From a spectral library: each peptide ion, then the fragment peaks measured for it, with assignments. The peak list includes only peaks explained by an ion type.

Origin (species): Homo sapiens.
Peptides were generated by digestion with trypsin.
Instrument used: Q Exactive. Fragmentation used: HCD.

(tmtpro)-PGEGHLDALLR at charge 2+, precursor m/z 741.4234
110.072 ... 184 imm. H;
175.119 ... 393 y1;
271.176 ... 102 y2-NH3;
305.214 ... 195 intact tag;
391.709 ... 99 b5^2;
423.198 ... 46 int GHLD;
472.324 ... 1000 y4;
505.765 ... 304 b7^2;
541.283 ... 122 b8^2;
570.324 ... 52 b3-H2O;
587.352 ... 72 y5;
588.329 ... 77 b3;
645.353 ... 123 b4;
782.411 ... 50 b5;
837.492 ... 47 y7;
894.515 ... 237 y8;
1010.525 ... 90 b7;
1080.578 ... 56 y10
Certainty: 0.99